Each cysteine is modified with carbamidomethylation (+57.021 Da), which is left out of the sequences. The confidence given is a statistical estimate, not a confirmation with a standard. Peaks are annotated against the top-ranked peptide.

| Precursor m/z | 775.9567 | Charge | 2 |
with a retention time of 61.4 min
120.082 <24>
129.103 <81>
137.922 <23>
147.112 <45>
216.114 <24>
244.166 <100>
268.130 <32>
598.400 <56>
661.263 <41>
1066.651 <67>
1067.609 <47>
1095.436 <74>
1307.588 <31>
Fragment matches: {"129.10": "y1-H2O", "147.11": "y1", "598.40": "y6", "1066.65": "y10"}
Top hit: KAPSTPWGKPALGLK
Estimated confidence: low
Runners-up: none close
Observed mass: 1549.899 Da

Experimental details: The study covers Streptococcus pneumoniae TIGR4 and Streptococcus pneumoniae D39. Conditions of this sample: strain: TIGR4; genotype: wild type; material: cell lysate; extract: size-exclusion fractions 4-5, >10 kDa, SDS-PAGE band. Peptides were generated by digestion with trypsin. Measured on Q Exactive HF.